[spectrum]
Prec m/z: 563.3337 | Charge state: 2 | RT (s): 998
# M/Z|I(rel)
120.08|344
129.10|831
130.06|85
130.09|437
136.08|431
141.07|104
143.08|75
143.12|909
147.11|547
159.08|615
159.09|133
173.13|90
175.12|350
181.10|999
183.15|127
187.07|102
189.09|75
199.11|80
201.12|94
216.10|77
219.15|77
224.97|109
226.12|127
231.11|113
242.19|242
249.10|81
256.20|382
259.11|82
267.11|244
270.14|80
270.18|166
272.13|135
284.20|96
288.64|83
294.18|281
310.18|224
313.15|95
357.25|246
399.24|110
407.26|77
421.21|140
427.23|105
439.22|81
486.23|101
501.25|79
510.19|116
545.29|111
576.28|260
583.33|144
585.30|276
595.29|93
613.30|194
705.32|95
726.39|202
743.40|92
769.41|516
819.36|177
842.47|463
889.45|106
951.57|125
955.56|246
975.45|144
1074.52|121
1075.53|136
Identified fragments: 147.11: y1; 357.25: y3; 743.40: y6; 842.47: y7; 955.56: y8; 284.20: b2; 769.41: b6; 129.10: y1-H2O; 130.09: y1-NH3; 242.19: y2-H2O; 726.39: y6-NH3; 143.12: a1; 256.20: a2; 486.23: VDRD internal
Sequence: [+57.0215]-ILVDRDPIK (fairly confident, 90%)
Molecular formula: C50H88N14O15
Monoisotopic mass: 1124.6554 Da
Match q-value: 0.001
Source protein: Photosystem I P700 chlorophyll a apoprotein A1 (psaA, P56766)
Position in protein: 12-20
Protein's organism: Arabidopsis thaliana
Neutral mass: 1124.653 Da
Residues whose order the peaks leave open: D4-D6, P7-I8

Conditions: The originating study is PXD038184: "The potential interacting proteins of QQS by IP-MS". The sample is from Arabidopsis thaliana. Sample conditions: material: anthers; time: flower stage 12-15; extract: immunoprecipitate. The peptides come from proteins digested with trypsin. Precursors were fragmented using HCD; instrument: LTQ.